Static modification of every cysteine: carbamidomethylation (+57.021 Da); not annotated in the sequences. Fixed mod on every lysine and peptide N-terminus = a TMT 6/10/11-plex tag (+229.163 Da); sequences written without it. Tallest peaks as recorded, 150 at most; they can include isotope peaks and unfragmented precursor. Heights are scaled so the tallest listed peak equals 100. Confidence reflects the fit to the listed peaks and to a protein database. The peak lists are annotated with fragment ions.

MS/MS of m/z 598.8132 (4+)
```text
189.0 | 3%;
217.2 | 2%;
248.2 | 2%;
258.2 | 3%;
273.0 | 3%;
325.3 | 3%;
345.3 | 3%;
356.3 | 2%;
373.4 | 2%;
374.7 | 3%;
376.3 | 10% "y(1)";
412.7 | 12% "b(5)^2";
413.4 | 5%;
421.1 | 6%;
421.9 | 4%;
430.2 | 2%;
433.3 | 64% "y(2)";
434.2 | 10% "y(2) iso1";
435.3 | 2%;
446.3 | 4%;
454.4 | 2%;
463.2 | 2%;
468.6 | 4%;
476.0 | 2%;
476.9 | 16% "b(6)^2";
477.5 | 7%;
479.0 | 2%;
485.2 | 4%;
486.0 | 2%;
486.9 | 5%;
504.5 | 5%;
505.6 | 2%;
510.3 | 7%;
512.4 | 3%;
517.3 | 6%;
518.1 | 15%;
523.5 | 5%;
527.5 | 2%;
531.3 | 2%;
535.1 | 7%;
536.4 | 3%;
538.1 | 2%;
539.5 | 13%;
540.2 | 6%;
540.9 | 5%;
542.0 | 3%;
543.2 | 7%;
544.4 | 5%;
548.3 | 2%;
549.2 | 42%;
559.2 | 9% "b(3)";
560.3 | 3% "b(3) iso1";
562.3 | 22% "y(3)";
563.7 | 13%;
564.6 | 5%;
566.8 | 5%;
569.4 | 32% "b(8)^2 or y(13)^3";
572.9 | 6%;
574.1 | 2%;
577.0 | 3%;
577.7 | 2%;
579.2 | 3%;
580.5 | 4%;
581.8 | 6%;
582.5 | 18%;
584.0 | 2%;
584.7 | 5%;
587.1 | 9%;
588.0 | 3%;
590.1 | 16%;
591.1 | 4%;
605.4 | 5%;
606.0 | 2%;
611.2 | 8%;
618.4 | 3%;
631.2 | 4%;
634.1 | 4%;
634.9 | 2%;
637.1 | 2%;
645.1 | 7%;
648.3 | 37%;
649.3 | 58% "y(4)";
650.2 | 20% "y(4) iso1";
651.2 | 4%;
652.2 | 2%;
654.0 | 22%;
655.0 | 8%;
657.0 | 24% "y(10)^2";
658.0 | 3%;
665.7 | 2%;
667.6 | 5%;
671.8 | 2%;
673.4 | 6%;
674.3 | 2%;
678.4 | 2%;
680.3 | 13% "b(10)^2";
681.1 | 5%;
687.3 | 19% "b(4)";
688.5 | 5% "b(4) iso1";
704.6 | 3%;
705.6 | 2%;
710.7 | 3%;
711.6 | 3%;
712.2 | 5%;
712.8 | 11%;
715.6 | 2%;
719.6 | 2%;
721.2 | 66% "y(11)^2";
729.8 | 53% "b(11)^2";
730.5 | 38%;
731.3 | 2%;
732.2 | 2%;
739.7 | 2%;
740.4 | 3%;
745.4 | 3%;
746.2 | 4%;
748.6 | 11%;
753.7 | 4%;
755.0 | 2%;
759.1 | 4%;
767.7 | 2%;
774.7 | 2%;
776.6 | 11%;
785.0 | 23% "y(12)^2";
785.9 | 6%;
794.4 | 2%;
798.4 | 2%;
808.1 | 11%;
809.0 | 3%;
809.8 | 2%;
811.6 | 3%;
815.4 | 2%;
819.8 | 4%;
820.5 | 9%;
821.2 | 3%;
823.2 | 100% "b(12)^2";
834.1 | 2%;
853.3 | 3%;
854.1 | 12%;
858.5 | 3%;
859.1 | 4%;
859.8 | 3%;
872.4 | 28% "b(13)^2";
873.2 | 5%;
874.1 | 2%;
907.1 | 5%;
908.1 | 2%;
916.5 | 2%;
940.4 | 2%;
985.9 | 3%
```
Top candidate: DTIQHQQGEAVWVSEGK + a sodium ion in place of a proton (+21.982 Da) (site open)
Estimated confidence: 90%
Protein: Tight junction protein 2 (TJP2, Q9UDY2); Protein positions: 873-889; Neutral mass: 2391.224 Da

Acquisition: Species of origin: Homo sapiens. The sample: material: cells (streptavidin-enriched proximity-labeled proteins); genotype: doxycycline-inducible AT1R-APEX overexpression; extract: biotin-streptavidin enrichment; method: TMT multiplexed labeling, Orbitrap. Protease: trypsin. The experiment used CID for fragmentation. Fragment m/z values are accurate only to about 0.5.